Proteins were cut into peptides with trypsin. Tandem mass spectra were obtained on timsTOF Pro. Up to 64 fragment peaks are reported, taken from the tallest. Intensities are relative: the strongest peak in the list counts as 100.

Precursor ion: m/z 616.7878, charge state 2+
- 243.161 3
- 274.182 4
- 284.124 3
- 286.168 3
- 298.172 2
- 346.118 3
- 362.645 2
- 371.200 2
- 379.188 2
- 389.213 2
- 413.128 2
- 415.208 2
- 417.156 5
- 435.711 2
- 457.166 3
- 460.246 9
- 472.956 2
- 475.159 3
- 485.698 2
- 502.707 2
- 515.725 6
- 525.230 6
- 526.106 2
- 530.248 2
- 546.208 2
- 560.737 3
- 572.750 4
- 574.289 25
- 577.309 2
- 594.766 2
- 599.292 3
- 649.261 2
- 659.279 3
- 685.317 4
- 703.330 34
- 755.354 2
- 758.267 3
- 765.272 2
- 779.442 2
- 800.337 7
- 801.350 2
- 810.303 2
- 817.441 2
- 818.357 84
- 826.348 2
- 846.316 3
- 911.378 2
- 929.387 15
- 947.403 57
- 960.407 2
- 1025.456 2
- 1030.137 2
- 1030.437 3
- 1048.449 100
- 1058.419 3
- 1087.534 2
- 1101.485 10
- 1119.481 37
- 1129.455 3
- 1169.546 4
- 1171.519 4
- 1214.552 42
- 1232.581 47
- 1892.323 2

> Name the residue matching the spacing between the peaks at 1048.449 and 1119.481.
Taking the difference yields 71.032, in agreement with alanine (A), residue mass 71.037.

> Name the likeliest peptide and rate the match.
LATEDENADVR
Reliability: confident

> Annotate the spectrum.
274.182 y2+, 286.168 b3+, 371.200 y3-H2O+, 389.213 y3+, 415.208 b4+, 417.156 int ATED, 460.246 y4+, 475.159 int TEDE, 515.725 y9-H2O++, 530.248 b5+, 574.289 y5+, 659.279 b6+, 685.317 y6-H2O+, 703.330 y6+, 800.337 y7-H2O+, 801.350 y7-NH3+, 818.357 y7+, 826.348 b8-H2O+, 929.387 y8-H2O+, 947.403 y8+, 1030.437 y9-H2O+, 1048.449 y9+, 1101.485 y10-H2O+, 1119.481 y10+